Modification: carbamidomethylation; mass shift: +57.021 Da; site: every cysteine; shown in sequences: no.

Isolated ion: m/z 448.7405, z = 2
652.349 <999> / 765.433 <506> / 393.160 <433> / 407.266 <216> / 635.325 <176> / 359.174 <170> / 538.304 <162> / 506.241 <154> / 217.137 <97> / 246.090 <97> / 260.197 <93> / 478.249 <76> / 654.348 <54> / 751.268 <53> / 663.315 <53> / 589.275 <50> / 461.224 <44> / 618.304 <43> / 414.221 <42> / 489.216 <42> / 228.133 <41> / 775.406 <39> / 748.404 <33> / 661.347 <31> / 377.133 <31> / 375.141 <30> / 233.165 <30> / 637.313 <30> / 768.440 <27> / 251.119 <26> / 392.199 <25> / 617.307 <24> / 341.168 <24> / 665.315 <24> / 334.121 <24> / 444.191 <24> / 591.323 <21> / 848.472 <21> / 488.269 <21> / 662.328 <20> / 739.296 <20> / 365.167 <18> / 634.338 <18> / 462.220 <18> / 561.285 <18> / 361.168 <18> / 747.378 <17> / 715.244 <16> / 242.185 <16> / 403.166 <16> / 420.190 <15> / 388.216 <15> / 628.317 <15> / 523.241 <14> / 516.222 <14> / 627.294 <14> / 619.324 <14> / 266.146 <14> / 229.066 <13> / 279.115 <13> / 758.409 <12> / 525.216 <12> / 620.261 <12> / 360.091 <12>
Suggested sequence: MINMFIK
Certainty: very strong
PTMs: none
Calculated monoisotopic mass: 895.4660 Da
Explained intensity: 74%
Cleavages seen: 5 of 6
Source protein: Cell shape-determining protein MreB (mreB, A0A1B2TXW2)
Location: 83-89
Measured neutral mass: 895.466 Da
Residues whose order the peaks leave open: I6-K7
Identified fragments: {"260.197": "y2", "407.266": "y3", "538.304": "y4", "652.349": "y5", "765.433": "y6", "359.174": "b3", "242.185": "y2-H2O", "635.325": "y5-NH3", "748.404": "y6-NH3", "341.168": "b3-H2O", "620.261": "b5-NH3", "217.137": "a2", "228.133": "int. IN", "246.090": "int. NM", "251.119": "int. MF-CO", "279.115": "int. MF", "392.199": "int. MFI", "393.160": "int. NMF", "506.241": "int. INMF"}

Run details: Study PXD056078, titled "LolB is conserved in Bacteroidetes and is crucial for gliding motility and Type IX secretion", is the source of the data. This sample is of Flavobacterium johnsoniae origin. Enzyme: trypsin. The measurements were made on timsTOF Pro.